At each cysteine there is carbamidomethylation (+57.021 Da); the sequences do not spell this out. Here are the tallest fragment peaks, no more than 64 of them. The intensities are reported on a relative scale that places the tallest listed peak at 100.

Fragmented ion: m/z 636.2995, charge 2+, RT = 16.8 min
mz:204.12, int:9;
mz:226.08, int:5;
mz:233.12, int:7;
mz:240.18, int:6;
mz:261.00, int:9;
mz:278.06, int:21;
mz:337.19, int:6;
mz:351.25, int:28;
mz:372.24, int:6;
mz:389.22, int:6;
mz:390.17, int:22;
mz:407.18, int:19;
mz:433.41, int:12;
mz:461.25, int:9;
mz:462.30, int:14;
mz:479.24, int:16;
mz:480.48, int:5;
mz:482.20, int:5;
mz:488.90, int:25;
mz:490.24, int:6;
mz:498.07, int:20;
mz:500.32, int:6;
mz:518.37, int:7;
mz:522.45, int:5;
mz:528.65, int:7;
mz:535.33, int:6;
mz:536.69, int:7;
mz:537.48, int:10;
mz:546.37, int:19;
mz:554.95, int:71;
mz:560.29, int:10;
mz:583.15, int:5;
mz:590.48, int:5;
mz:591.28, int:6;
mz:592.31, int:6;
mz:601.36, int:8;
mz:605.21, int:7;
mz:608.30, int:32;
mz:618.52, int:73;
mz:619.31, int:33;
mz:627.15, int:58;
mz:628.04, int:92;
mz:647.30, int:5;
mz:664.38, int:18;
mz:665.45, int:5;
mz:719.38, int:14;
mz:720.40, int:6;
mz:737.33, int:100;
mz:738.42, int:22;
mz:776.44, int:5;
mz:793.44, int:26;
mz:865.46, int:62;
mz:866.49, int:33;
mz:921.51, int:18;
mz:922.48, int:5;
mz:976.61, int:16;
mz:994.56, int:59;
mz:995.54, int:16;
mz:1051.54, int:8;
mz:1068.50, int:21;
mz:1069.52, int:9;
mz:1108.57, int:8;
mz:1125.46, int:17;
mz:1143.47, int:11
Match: YNEKEEQFGK
Confidence in the match: 99%
Other possibilities: none close
PTMs: none
Elemental formula: C56H82N14O20
Explained intensity: 69%
Cleavages seen: 9 of 9
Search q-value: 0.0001
Protein: Protein translocase subunit SecA (secA, P28366)
Species: Bacillus subtilis
Fragment assignments:
204.12  y(2)
261.00  b(2)-NH3
278.06  b(2)
351.25  y(3)
389.22  b(3)-H2O
390.17  b(3)-NH3
407.18  b(3)
433.41  y(7)++
461.25  y(4)-H2O or b(7)++
462.30  y(4)-NH3
479.24  y(4)
488.90  y(8)-H2O++
498.07  y(8)++
518.37  b(4)-NH3
535.33  b(4)
554.95  y(9)++
591.28  y(5)-NH3
608.30  y(5)
627.15  precursor-H2O++
647.30  b(5)-NH3
664.38  b(5)
665.45  b(5) isotope
719.38  y(6)-H2O
737.33  y(6)
738.42  y(6) isotope
776.44  b(6)-NH3
793.44  b(6)
865.46  y(7)
866.49  y(7) isotope
921.51  b(7)
922.48  b(7) isotope
994.56  y(8)
995.54  y(8) isotope
1051.54  b(8)-NH3
1068.50  b(8)
1069.52  b(8) isotope
1108.57  y(9)
1125.46  b(9)

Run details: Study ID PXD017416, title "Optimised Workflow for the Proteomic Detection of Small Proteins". The sample was obtained from Bacillus subtilis subsp. subtilis str. 168. Sample details: strain: 168 trp+; material: cells; extract: trypsin digest; method: LTQ Orbitrap Elite, CID. Proteins were proteolysed with trypsin. The peptide ions were fragmented by CID. The fragment scans are low resolution (about ±0.5 m/z).